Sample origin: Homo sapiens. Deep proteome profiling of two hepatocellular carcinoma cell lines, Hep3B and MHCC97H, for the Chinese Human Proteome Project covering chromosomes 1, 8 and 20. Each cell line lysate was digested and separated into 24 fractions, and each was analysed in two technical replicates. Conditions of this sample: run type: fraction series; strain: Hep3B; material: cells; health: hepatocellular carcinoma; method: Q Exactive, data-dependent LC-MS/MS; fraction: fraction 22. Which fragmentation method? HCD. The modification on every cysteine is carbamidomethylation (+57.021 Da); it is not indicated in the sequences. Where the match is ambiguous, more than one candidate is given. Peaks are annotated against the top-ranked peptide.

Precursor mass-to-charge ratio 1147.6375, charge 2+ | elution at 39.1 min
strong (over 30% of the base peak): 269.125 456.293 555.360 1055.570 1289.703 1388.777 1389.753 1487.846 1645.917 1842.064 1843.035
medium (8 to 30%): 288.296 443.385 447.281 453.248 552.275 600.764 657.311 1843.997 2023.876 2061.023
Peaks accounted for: 456.293 -> y4, 555.360 -> y5 +V, 1289.703 -> y11, 1388.777 -> y12 +V, 1487.846 -> y13 +V, 1645.917 -> y15 +SA, 1842.064 -> y17 +PV, 1055.570 -> y20 2+ +PGN, 453.248 -> b5, 269.125 -> int PGN
Top candidate: ALPGNPVSAVVTCNLFVVPALR
Confidence in the match: high, 90%
Mods: only the fixed ones
Precursor mass error: -0.5 ppm
Bonds covered: 8 of 21
Protein match: Gephyrin (GPHN, Q9NQX3)
Position in protein: 623-644
Neutral mass: 2293.260 Da